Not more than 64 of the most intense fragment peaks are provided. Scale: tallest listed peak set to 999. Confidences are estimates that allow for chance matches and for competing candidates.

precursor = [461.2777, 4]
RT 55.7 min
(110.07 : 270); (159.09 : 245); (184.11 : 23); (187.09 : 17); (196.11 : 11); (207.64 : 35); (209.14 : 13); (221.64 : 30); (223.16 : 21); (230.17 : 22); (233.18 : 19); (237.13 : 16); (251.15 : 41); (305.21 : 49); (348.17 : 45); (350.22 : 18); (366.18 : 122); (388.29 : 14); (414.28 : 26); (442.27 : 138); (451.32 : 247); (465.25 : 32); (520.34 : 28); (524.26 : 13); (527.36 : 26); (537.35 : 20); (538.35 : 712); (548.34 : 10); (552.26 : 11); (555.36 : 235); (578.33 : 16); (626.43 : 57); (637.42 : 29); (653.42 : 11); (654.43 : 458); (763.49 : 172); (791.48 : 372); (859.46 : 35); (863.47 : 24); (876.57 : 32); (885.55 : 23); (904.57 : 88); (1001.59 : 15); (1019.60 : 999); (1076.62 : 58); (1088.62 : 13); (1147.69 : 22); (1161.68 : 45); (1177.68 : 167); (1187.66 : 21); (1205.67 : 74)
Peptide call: [TMTpro]-HLVHLDWVSK[TMTpro] (confidence 99%)
Modifications: a TMTpro tag on the N-terminus and a TMTpro tag on K10
Calculated mass: 1841.0809 Da
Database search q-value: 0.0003
Protein: Dmx-like 2 (Dmxl2, F1M3W5)
Residues: 1169-1178
Taxon: Rattus norvegicus
Precursor neutral mass: 1841.082 Da
Annotation:
mz,ion
110.07,imm(H)
159.09,imm(W)
209.14,int VH-CO
221.64,b(1)^2+
223.16,int HL-CO
237.13,int VH
251.15,int HL
305.21,tag ion
350.22,int LVH
366.18,int HLD
414.28,a(1)
442.27,b(1)
451.32,y(1)
465.25,int VHLD
520.34,y(2)-H2O
527.36,a(2)
537.35,b(2)-H2O
538.35,y(2)
552.26,int HLDW
555.36,b(2)
626.43,a(3)
637.42,y(3)
654.43,b(3)
763.49,a(4)
791.48,b(4)
876.57,a(5)
904.57,b(5)
1001.59,b(6)-H2O
1019.60,b(6)
1177.68,a(7)
1187.66,b(7)-H2O
1205.67,b(7)

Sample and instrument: The specimen is from Rattus norvegicus. Conditions of this sample: material: hippocampus; time: aged (70 weeks old at start); tmt mix: ethanol gavage and water gavage rats; fraction: 15. The enzyme used for digestion was trypsin. Data acquired on Q Exactive HF.